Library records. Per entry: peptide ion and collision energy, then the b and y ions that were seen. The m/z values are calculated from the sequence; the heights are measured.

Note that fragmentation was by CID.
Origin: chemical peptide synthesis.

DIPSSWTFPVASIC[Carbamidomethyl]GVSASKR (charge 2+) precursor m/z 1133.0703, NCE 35
548.315:70 y5
666.359:20 y13²⁺
704.405:40 y7
739.893:30 y14²⁺
787.362:20 b7
790.417:40 y15²⁺
864.436:100 y8
883.456:60 y16²⁺
926.972:60 y17²⁺
934.430:50 b8
970.488:10 y18²⁺
977.520:60 y9
1019.015:1000 y19²⁺
1064.552:160 y10
1075.557:580 y20²⁺
1135.589:20 y11
1201.589:20 b11
1234.657:30 y12
1331.710:760 y13
1478.778:170 y14
1579.826:130 y15
1717.825:10 b16
1765.905:20 y16

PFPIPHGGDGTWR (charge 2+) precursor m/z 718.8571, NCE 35
245.128:100 b2
342.181:120 b3
443.202:20 y8²⁺
455.265:170 b4
459.727:10 b9²⁺
491.728:300 y9²⁺
519.267:140 y4
552.318:10 b5
596.797:790 y11²⁺
634.294:30 y5
670.331:170 y12²⁺
689.377:50 b6
691.316:60 y6
748.337:80 y7
885.396:30 y8
918.447:90 b9
982.449:1000 y9
1095.533:30 y10
1192.586:200 y11
1262.595:10 b12

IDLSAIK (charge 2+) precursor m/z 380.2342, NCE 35
147.113:167 y1
342.202:83 b3
531.350:167 y5
613.356:83 b6
646.377:1000 y6

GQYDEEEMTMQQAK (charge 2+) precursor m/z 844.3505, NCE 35
346.208:150 y3
349.151:80 b3
464.178:60 b4
474.267:380 y4
548.244:20 y9²⁺
593.220:120 b5
605.308:700 y5
612.765:40 y10²⁺
706.355:1000 y6
722.263:200 b6
751.811:480 y12²⁺
815.840:40 y13²⁺
837.396:450 y7
851.305:40 b7
966.438:740 y8
982.346:530 b8
1083.394:440 b9
1095.481:530 y9
1214.434:370 b10
1224.524:340 y10
1339.550:350 y11
1342.493:270 b11
1470.551:170 b12
1502.614:230 y12
1541.588:330 b13

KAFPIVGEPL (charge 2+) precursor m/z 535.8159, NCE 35
200.139:20 b2
229.155:830 y2
328.710:40 b6²⁺
347.208:270 b3
358.197:20 y3
415.219:210 y4
421.742:30 b8²⁺
444.261:20 b4
470.269:100 b9²⁺
514.287:320 y5
557.345:260 b5
627.371:10 y6
656.413:540 b6
713.434:40 b7
724.424:380 y7
842.477:1000 b8
871.492:60 y8
942.529:30 y9

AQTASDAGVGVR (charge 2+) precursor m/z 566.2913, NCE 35
175.119:42 y1
200.103:188 b2
274.187:21 y2
301.151:83 b3
331.209:229 y3
372.188:62 b4
430.277:42 y4
459.220:42 b5
466.743:42 y10²⁺
487.299:146 y5
530.773:42 y11²⁺
558.336:1000 y6
645.284:62 b7
673.363:125 y7
702.305:21 b8
760.395:354 y8
801.374:146 b9
831.432:292 y9
932.480:854 y10
957.464:83 b11

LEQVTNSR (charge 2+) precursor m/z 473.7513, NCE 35
175.119:70 y1
239.124:20 y4²⁺
243.134:430 b2
262.151:80 y2
288.659:10 y5²⁺
352.688:440 y6²⁺
371.193:400 b3
376.194:250 y3
417.209:160 y7²⁺
477.242:10 y4
571.309:90 b5
576.310:500 y5
685.352:40 b6
704.369:1000 y6
772.384:20 b7
833.411:30 y7